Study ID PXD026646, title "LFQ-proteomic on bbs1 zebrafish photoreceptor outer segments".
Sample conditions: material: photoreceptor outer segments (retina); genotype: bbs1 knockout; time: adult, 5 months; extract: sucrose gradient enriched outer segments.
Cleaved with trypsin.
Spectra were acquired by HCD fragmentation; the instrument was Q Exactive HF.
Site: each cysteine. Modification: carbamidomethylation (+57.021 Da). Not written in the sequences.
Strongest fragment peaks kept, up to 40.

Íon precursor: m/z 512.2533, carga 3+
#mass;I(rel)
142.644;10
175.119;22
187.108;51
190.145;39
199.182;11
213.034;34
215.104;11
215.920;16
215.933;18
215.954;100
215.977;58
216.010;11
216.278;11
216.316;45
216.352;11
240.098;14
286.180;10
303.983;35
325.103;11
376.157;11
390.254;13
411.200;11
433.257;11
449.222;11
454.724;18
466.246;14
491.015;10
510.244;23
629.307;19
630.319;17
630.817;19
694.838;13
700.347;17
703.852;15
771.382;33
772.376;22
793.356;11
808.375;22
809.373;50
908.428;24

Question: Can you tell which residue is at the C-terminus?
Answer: Arginine, R.

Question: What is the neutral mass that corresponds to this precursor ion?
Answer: 1533.738 Da, where the mass equals 3 times (m/z − 1.00728).

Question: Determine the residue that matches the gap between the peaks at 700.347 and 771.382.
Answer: The gap is 71.035, which matches alanine (A), residue mass 71.037.

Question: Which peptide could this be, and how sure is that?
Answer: GAEQLQHAAYYQR
Confidence: confident

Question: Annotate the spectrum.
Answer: y1 = 175.119, b3-H2O = 240.098, y3-NH3 = 449.222, y7++ = 454.724, y3 = 466.246, y8-NH3++ = 510.244, y4 = 629.307, y10-NH3++ = 630.817, y11-H2O++ = 694.838, y5 = 700.347, y11++ = 703.852, y6 = 771.382, y7 = 908.428

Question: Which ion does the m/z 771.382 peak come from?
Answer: Peak at m/z 771.382, assigned y6: the last 6 residues (AAYYQR), charge 1+.